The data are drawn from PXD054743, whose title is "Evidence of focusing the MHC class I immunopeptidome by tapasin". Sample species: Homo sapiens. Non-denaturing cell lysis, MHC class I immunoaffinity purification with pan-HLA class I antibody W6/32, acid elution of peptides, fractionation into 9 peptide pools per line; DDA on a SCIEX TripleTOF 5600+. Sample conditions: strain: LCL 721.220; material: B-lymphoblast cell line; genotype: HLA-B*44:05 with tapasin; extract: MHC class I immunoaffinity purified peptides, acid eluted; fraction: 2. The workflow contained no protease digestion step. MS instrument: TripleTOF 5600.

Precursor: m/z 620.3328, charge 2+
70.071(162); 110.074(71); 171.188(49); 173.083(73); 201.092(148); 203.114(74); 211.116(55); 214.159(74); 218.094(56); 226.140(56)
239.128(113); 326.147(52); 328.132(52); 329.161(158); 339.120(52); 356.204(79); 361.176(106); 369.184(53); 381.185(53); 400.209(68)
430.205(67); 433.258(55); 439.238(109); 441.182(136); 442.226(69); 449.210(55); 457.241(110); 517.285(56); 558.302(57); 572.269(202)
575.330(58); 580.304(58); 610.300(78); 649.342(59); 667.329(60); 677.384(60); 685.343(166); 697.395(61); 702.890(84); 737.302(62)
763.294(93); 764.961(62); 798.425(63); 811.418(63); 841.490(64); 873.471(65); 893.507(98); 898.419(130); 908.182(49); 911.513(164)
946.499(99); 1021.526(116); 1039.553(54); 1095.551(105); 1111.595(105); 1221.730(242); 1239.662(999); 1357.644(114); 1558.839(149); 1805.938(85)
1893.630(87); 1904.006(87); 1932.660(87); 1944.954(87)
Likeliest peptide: AEQLLLDTHSL (prob. 0.99)
Modifications: none
Precursor error: +0.3 ppm
Matched intensity: 20%
Protein match: Vacuolar protein sorting-associated protein 53 homolog (VPS53, Q5VIR6)
Taxon: Homo sapiens
Order taken from the database: A1-E2, T8-H9, S10-L11
Annotated peaks: 110.074 (imm(H)), 439.238 (y4-H2O), 442.226 (b4), 457.241 (y4), 572.269 (y5), 667.329 (y6-H2O), 685.343 (y6), 798.425 (y7), 893.507 (y8-H2O), 911.513 (y8), 1021.526 (b9), 1039.553 (y9)